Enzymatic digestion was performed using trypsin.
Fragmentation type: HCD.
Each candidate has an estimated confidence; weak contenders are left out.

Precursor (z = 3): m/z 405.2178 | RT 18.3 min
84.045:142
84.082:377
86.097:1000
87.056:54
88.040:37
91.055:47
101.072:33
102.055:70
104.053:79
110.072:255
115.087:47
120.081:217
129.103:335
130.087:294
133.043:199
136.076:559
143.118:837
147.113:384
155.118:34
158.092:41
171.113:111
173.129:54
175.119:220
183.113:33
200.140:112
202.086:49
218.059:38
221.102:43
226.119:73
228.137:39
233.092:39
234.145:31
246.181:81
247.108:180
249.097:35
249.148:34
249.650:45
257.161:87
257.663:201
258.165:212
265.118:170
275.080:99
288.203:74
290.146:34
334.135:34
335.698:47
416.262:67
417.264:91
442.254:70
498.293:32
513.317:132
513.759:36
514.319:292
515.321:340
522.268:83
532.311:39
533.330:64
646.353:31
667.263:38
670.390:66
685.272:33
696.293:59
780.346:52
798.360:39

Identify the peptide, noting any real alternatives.
GLC[+57.0215]GGVHSSIVK, high, 99%

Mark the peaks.
Imm-K-NH3 = 84.082; Imm-L/I = 86.097; Imm-H = 110.072; y1-H2O = 129.103; y1-NH3 = 130.087; Imm-C(cam) = 133.043; a2 = 143.118; y1 = 147.113; b2 = 171.113; C[+57.0215]G internal = 218.059; y2 = 246.181; y5-H2O++ = 258.165; C[+57.0215]GG internal = 275.080; y6++ = 335.698; y9++ = 442.254; y10-NH3++ = 513.759; y5-H2O = 515.321; y10++ = 522.268; y5 = 533.330; y6 = 670.390

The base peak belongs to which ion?
Ion Imm-L/I is the peak at m/z 86.097: the immonium ion of leucine or isoleucine.

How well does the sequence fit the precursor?
Calculated m/z: 405.2168; error: +2.5 ppm.